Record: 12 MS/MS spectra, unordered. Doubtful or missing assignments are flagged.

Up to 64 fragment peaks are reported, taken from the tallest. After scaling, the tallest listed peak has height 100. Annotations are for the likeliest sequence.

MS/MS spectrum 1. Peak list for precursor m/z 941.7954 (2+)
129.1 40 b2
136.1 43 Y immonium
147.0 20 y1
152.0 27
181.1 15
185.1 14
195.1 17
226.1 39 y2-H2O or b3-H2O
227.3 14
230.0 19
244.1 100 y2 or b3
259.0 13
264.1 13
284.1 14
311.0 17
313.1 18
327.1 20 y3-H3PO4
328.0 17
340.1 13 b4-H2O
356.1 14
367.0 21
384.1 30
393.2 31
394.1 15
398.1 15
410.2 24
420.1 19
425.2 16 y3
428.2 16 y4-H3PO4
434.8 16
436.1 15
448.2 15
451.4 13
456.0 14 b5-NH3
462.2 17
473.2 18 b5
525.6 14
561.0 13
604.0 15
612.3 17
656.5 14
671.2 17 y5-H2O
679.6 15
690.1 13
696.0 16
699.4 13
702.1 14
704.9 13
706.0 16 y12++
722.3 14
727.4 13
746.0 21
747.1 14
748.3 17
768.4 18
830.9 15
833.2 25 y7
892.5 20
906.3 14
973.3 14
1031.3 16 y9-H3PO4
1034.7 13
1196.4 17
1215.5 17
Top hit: GADNDGS[Phospho]GS[Phospho]ESGYTT[Phospho]PK
ID confidence: 0.70
Alternative assignments: GADNDGS[Phospho]GSES[Phospho]GYTT[Phospho]PK (prob. 0.15); GADNDGSGS[Phospho]ES[Phospho]GYTT[Phospho]PK (prob. 0.05)
The fragments leave the site open.
Species: Mus musculus; Observed mass: 1881.576 Da

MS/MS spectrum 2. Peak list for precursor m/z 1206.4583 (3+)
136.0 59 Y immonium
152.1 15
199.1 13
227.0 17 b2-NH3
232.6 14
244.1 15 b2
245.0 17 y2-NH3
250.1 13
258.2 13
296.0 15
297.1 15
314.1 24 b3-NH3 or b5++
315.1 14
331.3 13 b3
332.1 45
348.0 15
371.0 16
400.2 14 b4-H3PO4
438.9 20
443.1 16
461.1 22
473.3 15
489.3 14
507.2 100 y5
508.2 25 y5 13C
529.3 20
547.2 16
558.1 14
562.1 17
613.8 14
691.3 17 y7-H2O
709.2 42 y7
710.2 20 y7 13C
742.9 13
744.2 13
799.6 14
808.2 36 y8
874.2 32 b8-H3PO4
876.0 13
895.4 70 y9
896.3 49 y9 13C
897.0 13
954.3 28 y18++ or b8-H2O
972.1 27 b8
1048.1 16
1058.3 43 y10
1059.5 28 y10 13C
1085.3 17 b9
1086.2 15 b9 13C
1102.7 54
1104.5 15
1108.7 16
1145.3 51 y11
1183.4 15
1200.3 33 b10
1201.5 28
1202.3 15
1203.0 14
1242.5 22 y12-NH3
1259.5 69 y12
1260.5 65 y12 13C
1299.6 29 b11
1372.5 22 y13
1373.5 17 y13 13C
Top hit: RSSS[Phospho]EDDDLDVES[Phospho]DFDDASINSYSVSDGSTSR
ID confidence: 0.30
Alternative assignments: RSSS[Phospho]EDDDLDVESDFDDAS[Phospho]INSYSVSDGSTSR (prob. 0.25); RSS[Phospho]SEDDDLDVES[Phospho]DFDDASINSYSVSDGSTSR (prob. 0.15); RSS[Phospho]SEDDDLDVESDFDDAS[Phospho]INSYSVSDGSTSR (prob. 0.15); something else (prob. 0.15)
The fragments leave the site open.
Species: Mus musculus; Observed mass: 3616.353 Da

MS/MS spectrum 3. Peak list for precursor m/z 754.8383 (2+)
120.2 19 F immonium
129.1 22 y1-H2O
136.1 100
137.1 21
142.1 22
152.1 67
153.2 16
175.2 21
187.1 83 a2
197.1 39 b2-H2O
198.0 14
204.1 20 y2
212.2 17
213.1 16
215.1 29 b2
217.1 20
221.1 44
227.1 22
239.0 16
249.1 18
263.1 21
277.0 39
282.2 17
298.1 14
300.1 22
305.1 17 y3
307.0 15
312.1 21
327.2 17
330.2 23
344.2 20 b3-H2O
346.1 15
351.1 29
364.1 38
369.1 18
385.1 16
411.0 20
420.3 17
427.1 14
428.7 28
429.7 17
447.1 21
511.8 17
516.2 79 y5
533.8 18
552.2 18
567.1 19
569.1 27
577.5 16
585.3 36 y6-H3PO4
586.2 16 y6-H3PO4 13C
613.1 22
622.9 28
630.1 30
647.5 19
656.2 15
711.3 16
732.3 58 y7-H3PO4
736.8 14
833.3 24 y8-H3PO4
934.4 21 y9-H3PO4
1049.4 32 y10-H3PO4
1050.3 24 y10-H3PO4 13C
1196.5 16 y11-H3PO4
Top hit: LTFDTTFS[Phospho]PNTGK
ID confidence: 0.98
Calculated monoisotopic mass: 1507.6596 Da; Species: Mus musculus; Observed mass: 1507.662 Da

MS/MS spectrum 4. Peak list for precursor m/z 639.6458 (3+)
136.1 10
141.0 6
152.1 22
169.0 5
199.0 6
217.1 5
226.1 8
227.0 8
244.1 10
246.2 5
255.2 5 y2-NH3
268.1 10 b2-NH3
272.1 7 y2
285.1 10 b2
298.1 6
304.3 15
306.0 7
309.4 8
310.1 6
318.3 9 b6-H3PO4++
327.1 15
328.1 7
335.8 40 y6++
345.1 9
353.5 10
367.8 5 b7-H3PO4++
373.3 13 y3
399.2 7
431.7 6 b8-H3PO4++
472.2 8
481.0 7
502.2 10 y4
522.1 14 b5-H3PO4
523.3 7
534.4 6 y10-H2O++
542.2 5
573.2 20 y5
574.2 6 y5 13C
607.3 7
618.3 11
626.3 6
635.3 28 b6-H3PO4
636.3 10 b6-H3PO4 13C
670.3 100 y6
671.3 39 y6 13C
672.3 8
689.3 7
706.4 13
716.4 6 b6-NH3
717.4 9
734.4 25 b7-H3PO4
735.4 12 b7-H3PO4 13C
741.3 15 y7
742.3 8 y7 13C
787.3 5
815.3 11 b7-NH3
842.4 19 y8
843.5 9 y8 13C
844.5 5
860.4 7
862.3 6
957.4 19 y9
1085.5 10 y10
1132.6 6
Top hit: QRPAS[Phospho]LVQDTAPAETPR
ID confidence: 0.99
Calculated monoisotopic mass: 1915.9153 Da; Species: Mus musculus; Observed mass: 1915.916 Da

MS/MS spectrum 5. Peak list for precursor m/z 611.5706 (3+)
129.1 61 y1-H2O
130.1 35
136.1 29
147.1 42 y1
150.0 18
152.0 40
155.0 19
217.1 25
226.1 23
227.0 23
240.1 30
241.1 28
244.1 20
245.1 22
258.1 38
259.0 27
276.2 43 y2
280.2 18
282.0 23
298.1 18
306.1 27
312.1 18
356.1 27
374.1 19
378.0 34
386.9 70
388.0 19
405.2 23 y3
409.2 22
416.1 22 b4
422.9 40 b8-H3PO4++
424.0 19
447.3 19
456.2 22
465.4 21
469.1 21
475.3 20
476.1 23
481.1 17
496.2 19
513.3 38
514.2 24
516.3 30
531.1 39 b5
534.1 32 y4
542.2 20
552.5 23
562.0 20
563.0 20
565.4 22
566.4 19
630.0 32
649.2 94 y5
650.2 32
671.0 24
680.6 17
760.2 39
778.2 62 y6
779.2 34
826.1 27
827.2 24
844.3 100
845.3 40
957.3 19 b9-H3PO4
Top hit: KASEDES[Phospho]DLEDEEEK
ID confidence: 0.85
Alternative assignments: KAS[Phospho]EDESDLEDEEEK (prob. 0.10)
The fragments leave the site open.
Calculated monoisotopic mass: 1831.6884 Da; Species: Mus musculus; Observed mass: 1831.690 Da

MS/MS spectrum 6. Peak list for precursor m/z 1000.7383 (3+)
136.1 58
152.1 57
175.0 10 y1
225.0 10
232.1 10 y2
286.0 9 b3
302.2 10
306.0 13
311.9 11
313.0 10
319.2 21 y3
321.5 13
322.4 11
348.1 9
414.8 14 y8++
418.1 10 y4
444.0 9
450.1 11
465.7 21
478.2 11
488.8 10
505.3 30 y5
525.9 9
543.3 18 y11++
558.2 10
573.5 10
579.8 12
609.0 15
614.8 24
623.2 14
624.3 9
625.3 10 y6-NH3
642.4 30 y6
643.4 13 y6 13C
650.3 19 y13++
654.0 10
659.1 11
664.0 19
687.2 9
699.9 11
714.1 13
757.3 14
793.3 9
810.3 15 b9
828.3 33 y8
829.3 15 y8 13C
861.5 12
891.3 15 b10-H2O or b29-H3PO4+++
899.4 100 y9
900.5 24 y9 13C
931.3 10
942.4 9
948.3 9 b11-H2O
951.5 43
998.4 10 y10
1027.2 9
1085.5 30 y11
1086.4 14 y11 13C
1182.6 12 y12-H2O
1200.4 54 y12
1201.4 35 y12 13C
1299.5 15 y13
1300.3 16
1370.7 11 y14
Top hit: TSPADHGGSVGS[Phospho]ES[Phospho]GGSAVDSVAGEHSVSGR
ID confidence: 0.25
Alternative assignments: TSPADHGGSVGSES[Phospho]GGS[Phospho]AVDSVAGEHSVSGR (prob. 0.20); TSPADHGGSVGS[Phospho]ESGGS[Phospho]AVDSVAGEHSVSGR (prob. 0.15); TS[Phospho]PADHGGSVGS[Phospho]ESGGSAVDSVAGEHSVSGR (prob. 0.10); something else (prob. 0.30)
The fragments leave the site open.
Observed mass: 2999.193 Da

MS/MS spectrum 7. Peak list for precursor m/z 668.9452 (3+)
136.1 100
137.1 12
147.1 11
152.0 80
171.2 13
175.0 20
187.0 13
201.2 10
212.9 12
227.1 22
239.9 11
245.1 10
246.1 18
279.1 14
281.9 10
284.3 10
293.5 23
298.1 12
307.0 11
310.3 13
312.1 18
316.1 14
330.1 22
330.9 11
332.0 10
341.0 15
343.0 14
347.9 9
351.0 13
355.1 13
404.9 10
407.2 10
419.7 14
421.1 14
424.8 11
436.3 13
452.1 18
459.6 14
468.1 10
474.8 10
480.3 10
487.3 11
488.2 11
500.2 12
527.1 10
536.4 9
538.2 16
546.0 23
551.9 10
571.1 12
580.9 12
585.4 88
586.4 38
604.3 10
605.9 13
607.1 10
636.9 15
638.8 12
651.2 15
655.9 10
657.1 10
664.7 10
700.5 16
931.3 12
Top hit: none found
Observed mass: 2003.814 Da

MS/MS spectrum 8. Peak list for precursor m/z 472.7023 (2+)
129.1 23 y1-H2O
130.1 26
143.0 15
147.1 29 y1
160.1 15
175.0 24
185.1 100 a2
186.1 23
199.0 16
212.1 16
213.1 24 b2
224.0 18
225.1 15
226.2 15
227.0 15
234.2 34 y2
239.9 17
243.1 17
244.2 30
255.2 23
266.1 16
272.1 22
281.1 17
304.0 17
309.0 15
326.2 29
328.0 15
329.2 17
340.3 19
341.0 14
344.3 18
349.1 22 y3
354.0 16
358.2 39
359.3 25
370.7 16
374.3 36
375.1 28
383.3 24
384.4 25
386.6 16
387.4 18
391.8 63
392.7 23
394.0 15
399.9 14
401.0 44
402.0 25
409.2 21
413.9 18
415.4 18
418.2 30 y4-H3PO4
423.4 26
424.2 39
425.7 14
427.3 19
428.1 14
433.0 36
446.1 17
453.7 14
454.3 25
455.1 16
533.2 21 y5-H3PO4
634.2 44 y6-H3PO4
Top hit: IVTDS[Phospho]DSK
ID confidence: 0.65
Alternative assignments: IVT[Phospho]DSDSK (prob. 0.30)
The fragments leave the site open.
Species: Mus musculus; Observed mass: 943.390 Da

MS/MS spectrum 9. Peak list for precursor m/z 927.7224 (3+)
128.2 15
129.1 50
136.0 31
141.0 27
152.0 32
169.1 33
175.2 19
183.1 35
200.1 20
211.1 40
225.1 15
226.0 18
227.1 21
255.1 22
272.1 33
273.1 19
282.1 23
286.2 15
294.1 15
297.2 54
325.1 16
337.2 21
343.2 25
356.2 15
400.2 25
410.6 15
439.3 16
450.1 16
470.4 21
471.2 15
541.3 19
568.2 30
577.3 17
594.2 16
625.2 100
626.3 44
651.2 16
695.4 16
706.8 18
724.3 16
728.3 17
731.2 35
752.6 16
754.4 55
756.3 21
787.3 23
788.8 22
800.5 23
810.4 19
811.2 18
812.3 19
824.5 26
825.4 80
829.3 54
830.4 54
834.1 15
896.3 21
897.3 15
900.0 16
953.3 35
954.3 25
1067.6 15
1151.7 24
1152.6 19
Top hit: no peptide assigned
Observed mass: 2780.145 Da

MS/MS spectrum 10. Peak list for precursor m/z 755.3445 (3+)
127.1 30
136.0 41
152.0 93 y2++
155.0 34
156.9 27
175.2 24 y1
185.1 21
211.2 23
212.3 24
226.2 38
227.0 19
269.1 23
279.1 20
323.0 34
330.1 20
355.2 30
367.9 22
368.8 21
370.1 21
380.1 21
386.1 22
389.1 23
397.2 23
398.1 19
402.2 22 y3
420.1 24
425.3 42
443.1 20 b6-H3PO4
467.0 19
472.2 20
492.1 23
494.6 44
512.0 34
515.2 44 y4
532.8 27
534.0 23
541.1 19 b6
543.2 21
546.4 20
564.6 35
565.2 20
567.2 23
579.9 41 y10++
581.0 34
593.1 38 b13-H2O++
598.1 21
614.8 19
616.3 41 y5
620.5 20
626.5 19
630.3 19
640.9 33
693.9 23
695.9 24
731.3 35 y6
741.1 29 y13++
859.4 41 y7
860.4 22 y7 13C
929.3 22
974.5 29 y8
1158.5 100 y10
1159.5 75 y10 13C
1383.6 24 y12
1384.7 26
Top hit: S[Phospho]SGTGASVGPPQPSDQDTLVQR
ID confidence: 0.35
Alternative assignments: SS[Phospho]GTGASVGPPQPSDQDTLVQR (prob. 0.30); SSGT[Phospho]GASVGPPQPSDQDTLVQR (prob. 0.20); SSGTGAS[Phospho]VGPPQPSDQDTLVQR (prob. 0.10)
The fragments leave the site open.
Species: Mus musculus; Observed mass: 2263.012 Da

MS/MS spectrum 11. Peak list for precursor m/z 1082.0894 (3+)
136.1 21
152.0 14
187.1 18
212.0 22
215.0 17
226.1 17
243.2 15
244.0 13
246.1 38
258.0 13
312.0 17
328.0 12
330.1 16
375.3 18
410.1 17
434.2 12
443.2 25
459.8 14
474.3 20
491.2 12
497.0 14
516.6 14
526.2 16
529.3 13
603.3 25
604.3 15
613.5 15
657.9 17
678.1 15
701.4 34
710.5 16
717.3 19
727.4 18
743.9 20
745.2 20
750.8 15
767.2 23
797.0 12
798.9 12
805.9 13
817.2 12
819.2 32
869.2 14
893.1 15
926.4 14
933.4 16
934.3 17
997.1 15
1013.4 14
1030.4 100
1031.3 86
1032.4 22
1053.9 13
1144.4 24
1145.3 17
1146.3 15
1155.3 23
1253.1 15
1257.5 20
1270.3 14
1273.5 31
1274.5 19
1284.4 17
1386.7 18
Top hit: not identified
Observed mass: 3243.246 Da

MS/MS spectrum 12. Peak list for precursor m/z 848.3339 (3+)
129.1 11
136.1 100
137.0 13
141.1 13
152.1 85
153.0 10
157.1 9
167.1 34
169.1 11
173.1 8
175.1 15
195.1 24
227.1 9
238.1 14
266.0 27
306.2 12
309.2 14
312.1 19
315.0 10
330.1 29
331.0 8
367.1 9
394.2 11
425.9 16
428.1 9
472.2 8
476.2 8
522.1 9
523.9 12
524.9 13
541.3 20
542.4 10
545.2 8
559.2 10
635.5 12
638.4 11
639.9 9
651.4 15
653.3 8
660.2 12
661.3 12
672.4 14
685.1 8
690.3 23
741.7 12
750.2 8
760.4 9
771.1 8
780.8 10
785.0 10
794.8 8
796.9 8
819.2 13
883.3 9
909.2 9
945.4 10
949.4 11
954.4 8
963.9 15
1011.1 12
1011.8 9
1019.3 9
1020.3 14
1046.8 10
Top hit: no reliable match
Observed mass: 2541.980 Da

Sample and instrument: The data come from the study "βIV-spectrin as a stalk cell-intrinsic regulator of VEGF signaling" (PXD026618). Taxon: Mus musculus. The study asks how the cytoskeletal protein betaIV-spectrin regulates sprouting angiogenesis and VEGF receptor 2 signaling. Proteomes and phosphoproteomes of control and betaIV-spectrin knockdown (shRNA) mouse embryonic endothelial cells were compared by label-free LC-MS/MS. The measurements were made on Orbitrap Fusion Lumos. Expect fragment mass errors of up to 0.5 m/z.